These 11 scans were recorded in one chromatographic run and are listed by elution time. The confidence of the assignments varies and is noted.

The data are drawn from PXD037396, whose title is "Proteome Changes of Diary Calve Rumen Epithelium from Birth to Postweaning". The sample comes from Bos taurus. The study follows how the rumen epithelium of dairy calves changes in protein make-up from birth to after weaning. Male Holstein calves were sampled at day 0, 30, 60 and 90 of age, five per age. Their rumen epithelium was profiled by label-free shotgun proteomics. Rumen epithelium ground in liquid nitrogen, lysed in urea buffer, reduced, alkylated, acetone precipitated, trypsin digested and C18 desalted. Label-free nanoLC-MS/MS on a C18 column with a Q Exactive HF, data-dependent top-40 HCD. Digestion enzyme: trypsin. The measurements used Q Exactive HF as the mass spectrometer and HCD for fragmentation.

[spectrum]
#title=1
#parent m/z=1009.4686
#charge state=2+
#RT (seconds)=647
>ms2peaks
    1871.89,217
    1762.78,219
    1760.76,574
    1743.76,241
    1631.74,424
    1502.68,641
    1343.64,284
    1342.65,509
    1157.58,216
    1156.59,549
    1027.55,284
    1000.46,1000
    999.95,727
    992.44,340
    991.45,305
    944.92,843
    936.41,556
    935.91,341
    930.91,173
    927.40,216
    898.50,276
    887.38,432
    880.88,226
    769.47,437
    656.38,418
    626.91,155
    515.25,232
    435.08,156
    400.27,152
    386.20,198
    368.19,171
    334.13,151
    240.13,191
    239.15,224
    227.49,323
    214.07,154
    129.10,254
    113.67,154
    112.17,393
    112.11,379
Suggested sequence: KQEEC[Carbamidomethyl]GEEEELQQRPK picked at isotope +1
Match probability: 99%
Protein's organism: Bos taurus
Ion assignments:
| m/z | ion |
|---|---|
| 129.10 | y1-H2O |
| 239.15 | b2-H2O |
| 240.13 | b2-NH3 |
| 368.19 | b3-H2O |
| 386.20 | b3 |
| 400.27 | y3 |
| 515.25 | b4 |
| 656.38 | y5 |
| 769.47 | y6 |
| 880.88 | y14^2 |
| 887.38 | b14^2 |
| 898.50 | y7 |
| 927.40 | b15-NH3^2 |
| 935.91 | b15^2 |
| 936.41 | y15-NH3^2 |
| 944.92 | y15^2 |
| 999.95 | p-H2O^2 |
| 1000.46 | p-NH3^2 |
| 1027.55 | y8 |
| 1156.59 | y9 |
| 1342.65 | y11 |
| 1502.68 | y12 |
| 1631.74 | y13 |
| 1743.76 | y14-NH3 |
| 1760.76 | y14 |

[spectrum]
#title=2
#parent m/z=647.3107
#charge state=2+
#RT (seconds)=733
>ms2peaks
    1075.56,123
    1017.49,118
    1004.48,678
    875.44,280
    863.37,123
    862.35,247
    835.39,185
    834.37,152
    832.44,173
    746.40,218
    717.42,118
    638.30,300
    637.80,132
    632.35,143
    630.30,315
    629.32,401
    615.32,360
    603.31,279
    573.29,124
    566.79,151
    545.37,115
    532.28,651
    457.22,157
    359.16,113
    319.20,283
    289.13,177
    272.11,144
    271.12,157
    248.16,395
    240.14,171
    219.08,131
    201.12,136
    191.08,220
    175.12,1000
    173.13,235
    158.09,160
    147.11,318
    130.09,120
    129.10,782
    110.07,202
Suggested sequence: C[Carbamidomethyl]KEENC[Carbamidomethyl]AILR picked at isotope +1
Match probability: 99%
Protein's organism: Bos taurus
Ion assignments:
| m/z | ion |
|---|---|
| 158.09 | y1-NH3 |
| 175.12 | y1 |
| 271.12 | b2-H2O |
| 272.11 | b2-NH3 |
| 289.13 | b2 |
| 566.79 | y9^2 |
| 615.32 | y5-NH3 |
| 632.35 | y5 |
| 637.80 | p-H2O^2 |
| 638.30 | p-NH3^2 |
| 746.40 | y6 |
| 875.44 | y7 |
| 1004.48 | y8 |

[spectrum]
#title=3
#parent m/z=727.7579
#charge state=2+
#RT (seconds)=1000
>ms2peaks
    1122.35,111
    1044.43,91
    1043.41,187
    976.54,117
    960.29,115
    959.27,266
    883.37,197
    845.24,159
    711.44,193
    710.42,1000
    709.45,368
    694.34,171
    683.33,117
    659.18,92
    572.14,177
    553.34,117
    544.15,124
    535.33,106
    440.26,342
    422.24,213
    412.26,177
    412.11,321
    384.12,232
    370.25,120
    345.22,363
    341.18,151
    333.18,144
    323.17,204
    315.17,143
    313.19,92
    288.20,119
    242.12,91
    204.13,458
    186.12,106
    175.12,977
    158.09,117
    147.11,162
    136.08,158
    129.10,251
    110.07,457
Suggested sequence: C[Pyro-carbamidomethyl]MHC[Carbamidomethyl]SGENYEGK
Match probability: 70%
Ion assignments:
| m/z | ion |
|---|---|
| 110.07 | immonium H |
| 129.10 | y1-H2O |
| 136.08 | immonium Y |
| 147.11 | y1 |
| 186.12 | y2-H2O |
| 204.13 | y2 |
| 315.17 | y3-H2O |
| 333.18 | y3 |
| 384.12 | a3 |
| 412.11 | b3 |
| 544.15 | a4 |
| 572.14 | b4 |
| 659.18 | b5 |
| 845.24 | b7 |
| 883.37 | y8 |
| 959.27 | b8 |
| 1043.41 | y9 |
| 1122.35 | b9 |

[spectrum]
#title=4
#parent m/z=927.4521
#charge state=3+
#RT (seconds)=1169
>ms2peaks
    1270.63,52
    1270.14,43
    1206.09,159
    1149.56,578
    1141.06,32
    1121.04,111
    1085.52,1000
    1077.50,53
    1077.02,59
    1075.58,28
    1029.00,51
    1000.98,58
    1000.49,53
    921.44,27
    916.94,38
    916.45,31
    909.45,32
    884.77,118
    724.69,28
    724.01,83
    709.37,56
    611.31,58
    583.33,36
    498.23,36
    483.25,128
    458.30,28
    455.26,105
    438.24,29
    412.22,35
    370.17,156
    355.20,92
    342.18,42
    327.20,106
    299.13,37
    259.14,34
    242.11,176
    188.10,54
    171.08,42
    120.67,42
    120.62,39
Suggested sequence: GAP[Oxidation]GAIGAP[Oxidation]GPAGANGDRGEAGPAGPAGPAGPR
Match probability: 40%
Ion assignments:
| m/z | ion |
|---|---|
| 171.08 | internal P[Oxidation]G |
| 242.11 | b3 |
| 299.13 | b4 |
| 342.18 | a5 |
| 355.20 | internal P[Oxidation]GAI |
| 370.17 | b5 |
| 412.22 | internal P[Oxidation]GAIG |
| 455.26 | a6 |
| 483.25 | b6 |
| 611.31 | b8 |
| 709.37 | y16^2 |
| 884.77 | y31^3 |
| 916.45 | y21^2 |
| 921.44 | p-H2O^3 |
| 1000.49 | y23^2 |
| 1029.00 | y24^2 |
| 1075.58 | y13 |
| 1077.02 | y25-NH3^2 |
| 1085.52 | y25^2 |
| 1121.04 | y26^2 |
| 1141.06 | y27-NH3^2 |
| 1149.56 | y27^2 |
| 1206.09 | y28^2 |
| 1270.14 | y30^2 |

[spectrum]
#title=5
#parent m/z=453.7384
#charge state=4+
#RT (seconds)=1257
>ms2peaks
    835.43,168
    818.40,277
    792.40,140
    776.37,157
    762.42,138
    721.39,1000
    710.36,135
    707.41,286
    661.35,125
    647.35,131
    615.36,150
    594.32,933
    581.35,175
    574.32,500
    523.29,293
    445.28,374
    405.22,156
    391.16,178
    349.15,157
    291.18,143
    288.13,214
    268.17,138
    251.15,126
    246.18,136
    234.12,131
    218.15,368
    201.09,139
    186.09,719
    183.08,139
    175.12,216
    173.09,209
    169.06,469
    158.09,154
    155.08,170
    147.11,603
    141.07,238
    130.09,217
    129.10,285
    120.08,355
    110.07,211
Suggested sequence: KAHLMEVQVN[Deamidated]GGTVAEK
Match probability: 70%
Ion assignments:
| m/z | ion |
|---|---|
| 110.07 | immonium H |
| 129.10 | y1-H2O |
| 130.09 | y1-NH3 |
| 147.11 | y1 |
| 405.22 | b7^2 |
| 661.35 | y7 |
| 710.36 | b6 |
| 776.37 | y8 |
| 792.40 | b7-NH3 |

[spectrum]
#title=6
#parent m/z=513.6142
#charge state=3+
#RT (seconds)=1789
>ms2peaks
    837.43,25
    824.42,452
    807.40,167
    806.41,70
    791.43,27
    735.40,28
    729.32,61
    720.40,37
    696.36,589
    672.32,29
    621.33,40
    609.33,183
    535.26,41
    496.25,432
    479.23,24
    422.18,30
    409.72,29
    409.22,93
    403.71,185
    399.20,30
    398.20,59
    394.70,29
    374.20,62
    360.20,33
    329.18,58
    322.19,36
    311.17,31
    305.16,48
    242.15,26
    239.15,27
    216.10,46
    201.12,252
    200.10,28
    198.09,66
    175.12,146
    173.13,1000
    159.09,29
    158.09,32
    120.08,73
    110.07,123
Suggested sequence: RPQIDHAVEGFIR picked at isotope +1
Match probability: 50%
Ion assignments:
| m/z | ion |
|---|---|
| 110.07 | immonium H |
| 120.08 | immonium F |
| 158.09 | y1-NH3 |
| 175.12 | y1 |
| 239.15 | b4-H2O^2 |
| 311.17 | y5^2 |
| 374.20 | b6^2 |
| 409.72 | b7^2 |
| 621.33 | y5 |
| 720.40 | y6 |
| 791.43 | y7 |

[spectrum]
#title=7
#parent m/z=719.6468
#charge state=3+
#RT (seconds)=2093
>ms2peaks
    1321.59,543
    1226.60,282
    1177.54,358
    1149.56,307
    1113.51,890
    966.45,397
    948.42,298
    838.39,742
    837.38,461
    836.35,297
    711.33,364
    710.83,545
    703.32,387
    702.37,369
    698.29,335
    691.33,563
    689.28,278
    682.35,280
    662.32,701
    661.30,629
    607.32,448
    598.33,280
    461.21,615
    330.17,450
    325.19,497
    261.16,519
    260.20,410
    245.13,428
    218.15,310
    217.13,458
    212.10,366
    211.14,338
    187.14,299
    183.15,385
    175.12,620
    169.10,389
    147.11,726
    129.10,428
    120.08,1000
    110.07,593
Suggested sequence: FPAEDEFPDLSGHNN[Deamidated]HMAK
Match probability: 45%
Other possibilities: FPAEDEFPDLSGHN[Deamidated]NHMAK (prob. 40%)
Protein's organism: Bos taurus
Ion assignments under the best match:
| m/z | ion |
|---|---|
| 110.07 | immonium H |
| 120.08 | immonium F |
| 129.10 | y1-H2O |
| 147.11 | y1 |
| 217.13 | a2 |
| 218.15 | y2 |
| 245.13 | b2 |
| 661.30 | y12^2 |
| 689.28 | b6 |
| 698.29 | y6-NH3 |
| 836.35 | b7 |
| 1321.59 | y12 |

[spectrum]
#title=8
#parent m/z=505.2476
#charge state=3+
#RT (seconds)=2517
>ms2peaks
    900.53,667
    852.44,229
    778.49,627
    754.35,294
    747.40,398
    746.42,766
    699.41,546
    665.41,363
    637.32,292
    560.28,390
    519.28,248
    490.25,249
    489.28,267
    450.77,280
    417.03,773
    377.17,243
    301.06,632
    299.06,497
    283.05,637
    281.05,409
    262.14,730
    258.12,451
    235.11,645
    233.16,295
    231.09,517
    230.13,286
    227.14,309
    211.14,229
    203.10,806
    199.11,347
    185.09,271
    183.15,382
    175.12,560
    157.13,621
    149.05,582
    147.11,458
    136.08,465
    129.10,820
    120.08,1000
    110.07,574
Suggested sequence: SSPLYEYIQEQR picked at isotope +1
Match probability: 50%
Ion assignments:
| m/z | ion |
|---|---|
| 136.08 | immonium Y |
| 175.12 | y1 |
| 560.28 | y4 |

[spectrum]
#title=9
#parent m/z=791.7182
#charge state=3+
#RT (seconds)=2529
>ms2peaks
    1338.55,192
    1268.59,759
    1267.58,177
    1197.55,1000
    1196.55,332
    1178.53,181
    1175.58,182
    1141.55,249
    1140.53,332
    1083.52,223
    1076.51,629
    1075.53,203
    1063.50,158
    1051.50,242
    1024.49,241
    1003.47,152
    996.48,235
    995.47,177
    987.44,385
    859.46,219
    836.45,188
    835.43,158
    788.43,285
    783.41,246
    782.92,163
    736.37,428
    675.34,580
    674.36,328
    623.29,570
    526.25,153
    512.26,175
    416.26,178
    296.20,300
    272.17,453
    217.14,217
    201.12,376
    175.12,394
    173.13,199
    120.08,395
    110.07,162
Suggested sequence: FLHNPAADQGFVGC[Carbamidomethyl]ALGSN[Deamidated]IQR
Match probability: 85%
Precursor mass error: -0.2 ppm; Protein's organism: Bos taurus
Ion assignments:
| m/z | ion |
|---|---|
| 110.07 | immonium H |
| 120.08 | immonium F |
| 175.12 | y1 |
| 416.26 | y3 |
| 512.26 | b4 |
| 526.25 | b10^2 |
| 675.34 | y6 |
| 788.43 | y7 |
| 859.46 | y8 |
| 1051.50 | b10 |
| 1076.51 | y10 |
| 1175.58 | y11 |

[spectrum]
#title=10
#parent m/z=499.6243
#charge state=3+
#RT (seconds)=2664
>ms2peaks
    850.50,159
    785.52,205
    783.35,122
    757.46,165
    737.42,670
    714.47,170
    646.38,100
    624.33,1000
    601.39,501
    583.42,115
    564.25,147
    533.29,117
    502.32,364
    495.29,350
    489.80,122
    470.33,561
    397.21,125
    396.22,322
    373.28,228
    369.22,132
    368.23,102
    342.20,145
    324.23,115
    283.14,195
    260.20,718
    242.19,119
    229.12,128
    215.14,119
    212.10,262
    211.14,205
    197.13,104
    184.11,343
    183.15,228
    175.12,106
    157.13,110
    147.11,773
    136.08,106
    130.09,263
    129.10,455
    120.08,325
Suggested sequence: ELKEN[Deamidated]GELLPILK
Match probability: 75%
Ion assignments:
| m/z | ion |
|---|---|
| 129.10 | y1-H2O |
| 130.09 | y1-NH3 |
| 147.11 | y1 |
| 215.14 | a2 |
| 242.19 | y2-H2O |
| 260.20 | y2 |
| 324.23 | internal LLP |
| 373.28 | y3 |
| 470.33 | y4 |
| 583.42 | y5 |
| 783.35 | b7-H2O |

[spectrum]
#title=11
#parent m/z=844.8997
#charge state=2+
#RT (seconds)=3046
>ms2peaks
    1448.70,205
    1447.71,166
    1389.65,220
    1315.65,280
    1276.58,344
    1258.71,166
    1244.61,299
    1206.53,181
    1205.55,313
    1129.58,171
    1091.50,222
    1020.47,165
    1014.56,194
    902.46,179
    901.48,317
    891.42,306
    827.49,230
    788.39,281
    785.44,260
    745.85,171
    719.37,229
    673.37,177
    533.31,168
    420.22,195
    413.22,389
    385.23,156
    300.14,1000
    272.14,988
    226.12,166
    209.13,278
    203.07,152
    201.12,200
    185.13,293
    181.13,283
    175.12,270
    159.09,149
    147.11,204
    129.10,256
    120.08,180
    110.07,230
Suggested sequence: [Delta:H(2)C(2)]-C[Carbamidomethyl]LLANAEGDGELC[Carbamidomethyl]IK
Match probability: 85%
Precursor mass error: -3.6 ppm
Ion assignments:
| m/z | ion |
|---|---|
| 129.10 | y1-H2O |
| 147.11 | y1 |
| 185.13 | internal LA |
| 272.14 | a2 |
| 300.14 | b2 |
| 385.23 | a3 |
| 413.22 | b3 |
| 420.22 | y3 |
| 533.31 | y4 |
| 719.37 | y6 |
| 891.42 | y8 |
| 1020.47 | y9 |
| 1091.50 | y10 |
| 1205.55 | y11 |
| 1276.58 | y12 |
| 1389.65 | y13 |